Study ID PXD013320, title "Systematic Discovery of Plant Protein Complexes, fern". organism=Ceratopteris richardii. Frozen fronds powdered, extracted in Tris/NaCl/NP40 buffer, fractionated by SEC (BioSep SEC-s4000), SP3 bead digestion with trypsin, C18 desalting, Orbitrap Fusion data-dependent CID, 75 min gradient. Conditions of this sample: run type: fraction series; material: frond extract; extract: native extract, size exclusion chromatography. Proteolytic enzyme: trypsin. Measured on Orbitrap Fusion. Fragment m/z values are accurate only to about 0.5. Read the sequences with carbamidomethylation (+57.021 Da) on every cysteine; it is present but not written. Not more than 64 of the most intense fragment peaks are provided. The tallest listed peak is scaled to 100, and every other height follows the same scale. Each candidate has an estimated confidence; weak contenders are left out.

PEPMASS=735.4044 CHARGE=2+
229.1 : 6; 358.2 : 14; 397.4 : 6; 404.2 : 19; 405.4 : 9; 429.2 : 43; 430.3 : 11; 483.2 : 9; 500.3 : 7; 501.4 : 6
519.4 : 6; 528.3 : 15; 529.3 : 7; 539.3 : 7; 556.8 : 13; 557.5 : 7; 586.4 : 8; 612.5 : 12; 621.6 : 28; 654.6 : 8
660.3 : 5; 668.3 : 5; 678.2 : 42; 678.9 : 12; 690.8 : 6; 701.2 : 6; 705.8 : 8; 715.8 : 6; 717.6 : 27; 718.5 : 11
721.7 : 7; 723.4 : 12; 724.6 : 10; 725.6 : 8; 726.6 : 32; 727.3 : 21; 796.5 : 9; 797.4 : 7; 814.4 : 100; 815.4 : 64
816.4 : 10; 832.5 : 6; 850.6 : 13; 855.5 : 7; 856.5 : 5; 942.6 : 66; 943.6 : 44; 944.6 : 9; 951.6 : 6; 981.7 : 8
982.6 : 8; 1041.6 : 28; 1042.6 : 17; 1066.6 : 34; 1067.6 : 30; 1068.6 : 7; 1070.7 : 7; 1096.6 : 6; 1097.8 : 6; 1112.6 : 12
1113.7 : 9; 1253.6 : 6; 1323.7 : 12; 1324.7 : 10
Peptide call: DLEAVKPVVDWAK
Reliability: 99%
Chemical formula: C68H108N16O20; Mass error: +1.1 ppm; Share of listed intensity explained: 69%; Protein: NAD-dependent epimerase/dehydratase domain-containing protein (KP509_26G018800, A0A8T2RKH5); Neutral mass: 1468.794 Da; Order taken from the database: W11-A12
Fragment ions:
- y3, 404.2
- y4, 519.4
- y6, 717.6
- y7, 814.4
- y8, 942.6
- y9, 1041.6
- y10, 1112.6
- y10²⁺, 556.8
- y11²⁺, 621.6
- y12²⁺, 678.2
- b2, 229.1
- b3, 358.2
- b4, 429.2
- b5, 528.3
- b9, 951.6
- b10, 1066.6
- b12, 1323.7
- y7-H2O, 796.5
- y11-H2O²⁺, 612.5
- a5, 500.3
- p-H2O²⁺, 726.6
- b4 13C, 430.3
- y6 13C, 718.5
- y7 13C, 815.4
- y8 13C, 943.6
- y9 13C, 1042.6
- y10 13C, 1113.7
- b12 13C, 1324.7